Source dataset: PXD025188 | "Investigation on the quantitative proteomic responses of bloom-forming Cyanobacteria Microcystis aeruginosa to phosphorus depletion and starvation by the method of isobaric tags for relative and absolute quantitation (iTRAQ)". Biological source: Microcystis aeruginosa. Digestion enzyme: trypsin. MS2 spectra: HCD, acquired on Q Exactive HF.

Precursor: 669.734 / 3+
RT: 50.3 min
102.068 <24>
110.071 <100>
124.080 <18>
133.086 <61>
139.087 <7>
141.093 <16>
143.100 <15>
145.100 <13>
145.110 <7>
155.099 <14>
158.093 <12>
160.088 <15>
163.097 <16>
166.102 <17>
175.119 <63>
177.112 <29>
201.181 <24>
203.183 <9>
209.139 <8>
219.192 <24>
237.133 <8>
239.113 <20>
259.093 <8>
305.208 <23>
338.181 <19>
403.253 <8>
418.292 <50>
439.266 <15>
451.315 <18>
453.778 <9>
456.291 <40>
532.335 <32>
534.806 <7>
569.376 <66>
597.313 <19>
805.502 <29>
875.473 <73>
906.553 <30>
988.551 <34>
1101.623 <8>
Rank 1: [iTRAQ8plex]-INIDDLITHVLPLAR, 0.99
Calculated mass: 2006.1831 Da | Backbone bonds with an ion: 9 of 14
Ion assignments: imm H 110.071; b5 875.473; y5 569.376; y1 175.119; b1 418.292; y4 456.291; b6 988.551; b2 532.335; y8 906.553; y7 805.502; internal-TH 239.113; internal-THV 338.181; y4-NH3 439.266; y1-NH3 158.093; y8++ 453.778; internal-HV-CO 209.139; b7 1101.623; y7++ 403.253; internal-HV 237.133